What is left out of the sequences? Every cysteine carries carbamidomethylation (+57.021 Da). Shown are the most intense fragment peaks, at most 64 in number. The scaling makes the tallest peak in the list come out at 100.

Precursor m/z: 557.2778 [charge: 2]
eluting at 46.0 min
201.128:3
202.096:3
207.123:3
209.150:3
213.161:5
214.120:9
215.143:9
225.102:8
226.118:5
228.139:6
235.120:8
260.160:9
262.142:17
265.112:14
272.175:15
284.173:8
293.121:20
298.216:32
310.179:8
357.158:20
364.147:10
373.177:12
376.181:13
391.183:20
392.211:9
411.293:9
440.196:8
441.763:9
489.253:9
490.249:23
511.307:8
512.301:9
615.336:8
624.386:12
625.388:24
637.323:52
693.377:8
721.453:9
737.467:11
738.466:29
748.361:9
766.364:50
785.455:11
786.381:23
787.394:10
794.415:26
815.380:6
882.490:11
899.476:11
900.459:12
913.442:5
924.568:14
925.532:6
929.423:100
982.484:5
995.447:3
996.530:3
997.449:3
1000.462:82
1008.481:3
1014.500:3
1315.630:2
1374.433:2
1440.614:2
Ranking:
1. IAYEFVEDK	99%
Mods: none
Formula: C52H76N10O17
Monoisotopic mass: 1112.5390 Da
Cleavages seen: 7 of 8
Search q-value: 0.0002
Precursor neutral mass: 1112.541 Da
Ion assignments: [(262.142, "y2+"), (391.183, "y3+"), (490.249, "y4+"), (637.323, "y5+"), (766.364, "y6+"), (929.423, "y7+"), (1000.462, "y8+"), (373.177, "y3-H2O+"), (748.361, "y6-H2O+"), (364.147, "internal AYE")]

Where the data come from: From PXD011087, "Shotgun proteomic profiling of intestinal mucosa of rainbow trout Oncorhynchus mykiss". The sample analysed here came from Oncorhynchus mykiss. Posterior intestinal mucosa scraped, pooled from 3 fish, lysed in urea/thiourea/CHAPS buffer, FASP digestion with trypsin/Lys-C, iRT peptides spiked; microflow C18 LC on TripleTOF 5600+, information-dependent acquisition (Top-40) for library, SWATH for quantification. The sample: material: posterior intestinal mucosa; treatment: Yersinia ruckeri biotype 1 (CSF007-82) bath exposure; time: 3 days post exposure; extract: FASP tryptic digest. Peptides were produced with trypsin as the protease. These spectra were measured on TripleTOF 5600.